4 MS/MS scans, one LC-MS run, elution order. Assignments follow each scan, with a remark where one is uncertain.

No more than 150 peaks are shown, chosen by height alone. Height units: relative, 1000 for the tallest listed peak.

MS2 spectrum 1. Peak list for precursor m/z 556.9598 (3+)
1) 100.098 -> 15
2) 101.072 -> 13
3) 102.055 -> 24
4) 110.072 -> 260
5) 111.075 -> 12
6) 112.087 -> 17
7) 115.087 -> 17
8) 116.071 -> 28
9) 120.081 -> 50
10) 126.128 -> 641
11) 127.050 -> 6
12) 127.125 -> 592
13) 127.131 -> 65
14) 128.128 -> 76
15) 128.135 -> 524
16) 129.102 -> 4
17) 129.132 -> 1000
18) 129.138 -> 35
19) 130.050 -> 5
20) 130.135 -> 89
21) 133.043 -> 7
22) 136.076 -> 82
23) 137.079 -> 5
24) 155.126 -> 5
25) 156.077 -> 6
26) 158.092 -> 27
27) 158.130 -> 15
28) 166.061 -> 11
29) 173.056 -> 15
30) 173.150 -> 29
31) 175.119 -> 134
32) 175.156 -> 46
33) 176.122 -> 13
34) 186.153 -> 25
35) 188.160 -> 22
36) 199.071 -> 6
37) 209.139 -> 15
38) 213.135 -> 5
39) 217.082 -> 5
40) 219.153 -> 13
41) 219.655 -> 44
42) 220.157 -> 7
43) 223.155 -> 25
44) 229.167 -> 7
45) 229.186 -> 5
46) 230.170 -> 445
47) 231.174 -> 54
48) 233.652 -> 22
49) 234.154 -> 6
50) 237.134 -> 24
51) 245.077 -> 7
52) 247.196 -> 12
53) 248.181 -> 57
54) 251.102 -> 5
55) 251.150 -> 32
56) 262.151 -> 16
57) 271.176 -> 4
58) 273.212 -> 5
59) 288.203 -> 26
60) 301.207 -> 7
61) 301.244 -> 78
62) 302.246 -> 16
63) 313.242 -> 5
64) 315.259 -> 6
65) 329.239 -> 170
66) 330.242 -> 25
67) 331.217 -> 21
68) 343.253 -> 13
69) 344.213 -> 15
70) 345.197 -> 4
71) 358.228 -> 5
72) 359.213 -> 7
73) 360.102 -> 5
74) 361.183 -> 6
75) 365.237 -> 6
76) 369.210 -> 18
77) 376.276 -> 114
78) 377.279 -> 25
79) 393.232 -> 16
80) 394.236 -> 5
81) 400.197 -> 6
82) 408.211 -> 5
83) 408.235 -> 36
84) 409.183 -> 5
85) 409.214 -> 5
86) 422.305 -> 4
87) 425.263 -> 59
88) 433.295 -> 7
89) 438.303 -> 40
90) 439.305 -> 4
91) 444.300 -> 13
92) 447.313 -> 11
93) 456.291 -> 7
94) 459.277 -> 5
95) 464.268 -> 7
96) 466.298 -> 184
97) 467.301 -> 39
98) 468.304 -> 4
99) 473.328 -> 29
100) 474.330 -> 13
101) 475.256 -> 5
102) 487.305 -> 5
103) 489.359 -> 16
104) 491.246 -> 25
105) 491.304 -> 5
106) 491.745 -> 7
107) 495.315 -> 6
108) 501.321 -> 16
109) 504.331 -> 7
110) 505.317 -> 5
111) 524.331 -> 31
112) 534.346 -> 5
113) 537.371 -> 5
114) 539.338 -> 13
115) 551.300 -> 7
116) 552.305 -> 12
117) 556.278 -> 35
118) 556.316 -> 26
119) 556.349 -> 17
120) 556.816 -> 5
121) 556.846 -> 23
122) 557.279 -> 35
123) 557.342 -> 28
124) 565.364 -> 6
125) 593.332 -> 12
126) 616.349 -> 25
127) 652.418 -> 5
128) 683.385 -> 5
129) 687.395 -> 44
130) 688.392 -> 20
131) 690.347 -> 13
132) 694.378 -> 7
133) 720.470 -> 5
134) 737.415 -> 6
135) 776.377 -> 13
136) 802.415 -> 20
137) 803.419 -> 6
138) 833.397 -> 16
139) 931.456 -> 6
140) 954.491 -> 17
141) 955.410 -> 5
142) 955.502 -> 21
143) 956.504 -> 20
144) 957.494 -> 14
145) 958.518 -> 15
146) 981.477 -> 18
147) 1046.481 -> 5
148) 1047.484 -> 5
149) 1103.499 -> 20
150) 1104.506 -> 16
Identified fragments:
129.132 → reporter
126.128 → reporter
127.125 → reporter
128.135 → reporter
230.170 → cleaved tag
110.072 → imm H
466.298 → b2
329.239 → b1
175.119 → y1
130.135 → reporter
136.076 → imm Y
301.244 → a1
128.128 → reporter
127.131 → reporter
425.263 → y3
231.174 → cleaved tag M+1
687.395 → y5
438.303 → a2
467.301 → b2 M+1
408.235 → y3-17
129.138 → reporter
251.150 → internal HL
524.331 → y4
158.092 → y1-17
288.203 → y2
491.246 → b7^2
223.155 → internal HL-28
330.242 → b1 M+1
237.134 → internal HV
102.055 → imm E
233.652 → b2^2
688.392 → y5 M+1
802.415 → y6
369.210 → b5^2
981.477 → b7
112.087 → imm R-17
302.246 → a1 M+1
209.139 → internal HV-28
173.056 → internal GD
176.122 → y1 M+1
111.075 → imm H M+1
491.745 → b7^2 M+1
245.077 → internal DE
565.364 → b3
931.456 → y7
803.419 → y6 M+1
737.415 → b5
234.154 → b2^2 M+1
400.197 → internal YVH
1047.484 → y8 M+1
360.102 → internal DED
213.135 → y3^2
217.082 → internal DE-28
1046.481 → y8
137.079 → imm Y M+1
537.371 → a3
409.183 → internal HVGD
468.304 → b2 M+2
271.176 → y2-17
439.305 → a2 M+1
Suggested sequence: [+229.1629]-VHVGDEDYVHLR with an M+1 precursor, 0.99
Stretches of unproven order: none

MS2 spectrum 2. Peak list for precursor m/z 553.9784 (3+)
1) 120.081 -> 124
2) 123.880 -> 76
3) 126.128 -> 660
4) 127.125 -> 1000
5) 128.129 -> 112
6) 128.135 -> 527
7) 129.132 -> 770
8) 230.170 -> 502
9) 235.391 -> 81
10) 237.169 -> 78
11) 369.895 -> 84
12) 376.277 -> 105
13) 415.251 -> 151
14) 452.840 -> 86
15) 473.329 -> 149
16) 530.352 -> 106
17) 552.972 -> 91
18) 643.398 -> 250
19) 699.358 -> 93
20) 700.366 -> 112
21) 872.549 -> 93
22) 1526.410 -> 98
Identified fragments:
127.125 → reporter
129.132 → reporter
126.128 → reporter
128.135 → reporter
230.170 → cleaved tag
473.329 → y2
120.081 → imm F
700.366 → b5-17 M+1
128.129 → reporter
530.352 → y3
376.277 → y1
699.358 → b5-17
237.169 → y2^2
Suggested sequence: [+229.1629]-GFPGQDGLQGPK[+229.1629] with an M+1 precursor, 0.75

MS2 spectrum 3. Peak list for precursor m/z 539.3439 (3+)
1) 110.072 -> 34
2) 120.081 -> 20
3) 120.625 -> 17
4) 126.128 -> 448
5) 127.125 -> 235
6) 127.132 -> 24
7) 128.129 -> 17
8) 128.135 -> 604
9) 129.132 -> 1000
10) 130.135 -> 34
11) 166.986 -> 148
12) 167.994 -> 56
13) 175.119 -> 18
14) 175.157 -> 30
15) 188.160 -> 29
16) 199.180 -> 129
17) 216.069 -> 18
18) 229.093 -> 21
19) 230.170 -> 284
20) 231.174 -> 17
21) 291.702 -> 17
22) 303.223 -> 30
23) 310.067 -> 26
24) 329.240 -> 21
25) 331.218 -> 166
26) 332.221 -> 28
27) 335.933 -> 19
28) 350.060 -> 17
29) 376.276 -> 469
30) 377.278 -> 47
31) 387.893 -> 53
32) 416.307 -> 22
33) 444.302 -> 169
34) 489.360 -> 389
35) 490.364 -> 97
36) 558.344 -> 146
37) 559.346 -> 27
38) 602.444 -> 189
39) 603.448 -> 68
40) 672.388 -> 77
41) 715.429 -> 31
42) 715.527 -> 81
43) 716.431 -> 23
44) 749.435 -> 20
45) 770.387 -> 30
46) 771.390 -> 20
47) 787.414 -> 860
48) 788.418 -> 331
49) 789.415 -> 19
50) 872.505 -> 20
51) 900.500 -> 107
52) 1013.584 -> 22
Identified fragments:
129.132 → reporter
128.135 → reporter
376.276 → y1
126.128 → reporter
489.360 → y2
230.170 → cleaved tag
127.125 → reporter
602.444 → y3
490.364 → y2 M+1
715.527 → y4
603.448 → y3 M+1
377.278 → y1 M+1
130.135 → reporter
715.429 → b4
127.132 → reporter
716.431 → b4 M+1
120.081 → imm F
231.174 → cleaved tag M+1
128.129 → reporter
Suggested sequence: [+229.1629]-FPQIGELILK[+229.1629], 0.70; or [+229.1629]-EEEAVLLLLK[+229.1629] with an M+1 precursor, 0.10

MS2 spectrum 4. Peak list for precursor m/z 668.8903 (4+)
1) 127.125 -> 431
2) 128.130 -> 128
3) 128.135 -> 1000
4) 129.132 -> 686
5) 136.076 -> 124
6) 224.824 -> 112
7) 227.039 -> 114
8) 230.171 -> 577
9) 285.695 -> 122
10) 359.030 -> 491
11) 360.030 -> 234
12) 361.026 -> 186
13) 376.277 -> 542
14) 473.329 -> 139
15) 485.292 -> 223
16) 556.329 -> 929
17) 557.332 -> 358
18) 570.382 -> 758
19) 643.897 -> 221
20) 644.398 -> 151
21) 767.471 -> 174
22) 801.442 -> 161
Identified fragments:
128.135 → reporter
556.329 → b4
570.382 → y3
129.132 → reporter
230.171 → cleaved tag
376.277 → y1
127.125 → reporter
557.332 → b4 M+1
485.292 → b3
643.897 → y7^2
644.398 → y7^2 M+1
473.329 → y2
128.130 → reporter
136.076 → imm Y
285.695 → y3^2
Suggested sequence: [+229.1629]-SPAAPLLYDINPDFK[+229.1629]PPK[+229.1629] with an M+2 precursor, 0.90
Stretches of unproven order: S1-A3, P5-N11, P12-K15

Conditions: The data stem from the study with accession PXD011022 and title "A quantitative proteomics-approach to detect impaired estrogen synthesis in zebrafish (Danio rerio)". Sample origin: Danio rerio. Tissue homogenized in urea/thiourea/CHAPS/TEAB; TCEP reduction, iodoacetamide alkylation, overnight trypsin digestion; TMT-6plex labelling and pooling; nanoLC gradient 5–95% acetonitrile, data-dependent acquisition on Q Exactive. Recorded for this sample: material: testis; time: 21 days exposure. Digestion of the proteins employed trypsin. Data acquired on Q Exactive.